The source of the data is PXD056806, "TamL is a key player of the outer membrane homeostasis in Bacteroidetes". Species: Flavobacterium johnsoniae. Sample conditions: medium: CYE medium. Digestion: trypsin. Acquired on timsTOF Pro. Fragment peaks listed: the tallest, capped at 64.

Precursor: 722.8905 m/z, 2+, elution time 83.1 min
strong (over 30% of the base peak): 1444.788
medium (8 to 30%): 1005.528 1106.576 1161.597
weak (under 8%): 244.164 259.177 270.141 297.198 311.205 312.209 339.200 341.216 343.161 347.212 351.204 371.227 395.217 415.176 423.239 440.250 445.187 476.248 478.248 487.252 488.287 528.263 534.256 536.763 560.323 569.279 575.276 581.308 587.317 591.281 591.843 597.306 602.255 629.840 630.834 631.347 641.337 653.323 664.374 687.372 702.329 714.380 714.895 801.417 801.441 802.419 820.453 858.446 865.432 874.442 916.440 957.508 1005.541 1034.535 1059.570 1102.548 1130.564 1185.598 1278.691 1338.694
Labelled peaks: y2 244.164, y7 801.441, y8 858.446, y9 1005.528, y10 1106.576, y13++ 687.372, b4 339.200, b5 440.250, b6 587.317, b11 1102.548, y12-H2O++ 629.840, precursor-NH3++ 714.380
Top candidate: APAVTFGDITEVPK, confident
Modified residues: none
Monoisotopic mass: 1443.7609 Da
Error: +3.8 ppm
Explained intensity: 24%
Bonds covered: 7 of 13
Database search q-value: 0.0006
Source protein: RagB/SusD domain protein (Fjoh_0404, A5FMX2)